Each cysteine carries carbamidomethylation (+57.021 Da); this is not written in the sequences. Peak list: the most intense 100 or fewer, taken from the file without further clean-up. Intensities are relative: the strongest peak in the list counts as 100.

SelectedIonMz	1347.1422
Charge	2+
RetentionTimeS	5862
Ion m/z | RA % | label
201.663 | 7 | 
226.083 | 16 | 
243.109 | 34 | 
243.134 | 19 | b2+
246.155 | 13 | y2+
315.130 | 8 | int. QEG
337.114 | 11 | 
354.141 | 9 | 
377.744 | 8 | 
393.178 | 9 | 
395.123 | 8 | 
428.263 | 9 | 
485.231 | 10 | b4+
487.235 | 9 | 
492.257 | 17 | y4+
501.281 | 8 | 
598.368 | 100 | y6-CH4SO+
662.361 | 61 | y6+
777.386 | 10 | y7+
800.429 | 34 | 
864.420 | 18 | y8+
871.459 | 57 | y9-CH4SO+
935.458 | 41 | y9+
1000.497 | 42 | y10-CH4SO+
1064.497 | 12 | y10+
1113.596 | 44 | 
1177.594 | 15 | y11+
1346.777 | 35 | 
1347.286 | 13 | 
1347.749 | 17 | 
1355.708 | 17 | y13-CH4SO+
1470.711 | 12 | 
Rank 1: IENQEGLNNFDEILEASDGIM[Oxidation]VAR (fairly confident, 90%)
PTMs: oxidation on M21
Formula: C113H181N31O43S
Monoisotopic mass: 2692.2650 Da
Precursor mass error: +1.8 ppm
Backbone bonds with an ion: 10 of 23
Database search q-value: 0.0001
Residues the ladder does not order: I1-E2, N3-Q4, E5-I13, G19-I20, M21-V22, A23-R24

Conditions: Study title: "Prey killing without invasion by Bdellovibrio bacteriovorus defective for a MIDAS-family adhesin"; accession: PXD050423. Digest: trypsin. Run on Q Exactive, fragmented with HCD.